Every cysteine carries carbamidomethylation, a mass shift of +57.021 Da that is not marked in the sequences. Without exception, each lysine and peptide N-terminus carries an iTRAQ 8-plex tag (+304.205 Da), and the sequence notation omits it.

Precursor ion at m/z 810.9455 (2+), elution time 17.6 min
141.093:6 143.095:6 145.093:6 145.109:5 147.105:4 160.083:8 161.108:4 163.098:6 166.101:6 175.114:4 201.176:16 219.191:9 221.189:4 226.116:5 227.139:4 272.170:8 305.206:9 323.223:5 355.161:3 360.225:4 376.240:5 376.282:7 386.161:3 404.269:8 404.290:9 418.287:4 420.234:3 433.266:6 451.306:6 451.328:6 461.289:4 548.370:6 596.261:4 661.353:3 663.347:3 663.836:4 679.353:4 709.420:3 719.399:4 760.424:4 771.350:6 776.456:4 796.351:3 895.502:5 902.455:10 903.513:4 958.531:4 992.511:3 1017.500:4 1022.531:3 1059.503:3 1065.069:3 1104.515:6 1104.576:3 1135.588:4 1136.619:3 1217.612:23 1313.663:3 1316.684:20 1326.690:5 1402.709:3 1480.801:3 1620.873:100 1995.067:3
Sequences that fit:
- VLSDGTEETLPR (0.90)
Modifications: only the fixed ones | Calculated monoisotopic mass: 1619.8673 Da | Mass error: +5.6 ppm | Intensity explained: 17% | Cleavages seen: 7 of 11 | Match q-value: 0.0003
Matched peaks: 272.170 y2, 376.282 a1, 404.290 b1, 776.456 b5, 902.455 y8, 1017.500 y9, 1104.515 y10, 1135.588 b8, 1217.612 y11

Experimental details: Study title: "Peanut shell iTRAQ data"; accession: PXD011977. The analysed material came from Arachis hypogaea. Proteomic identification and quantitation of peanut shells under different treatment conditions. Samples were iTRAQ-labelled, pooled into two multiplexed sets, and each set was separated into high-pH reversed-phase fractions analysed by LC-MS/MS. Recorded for this sample: run type: fraction series; material: shell; extract: high-pH reversed-phase peptide fraction; itraq channels: mixed treatment conditions. Proteins were subjected to digestion with trypsin. Instrument of acquisition: TripleTOF 5600.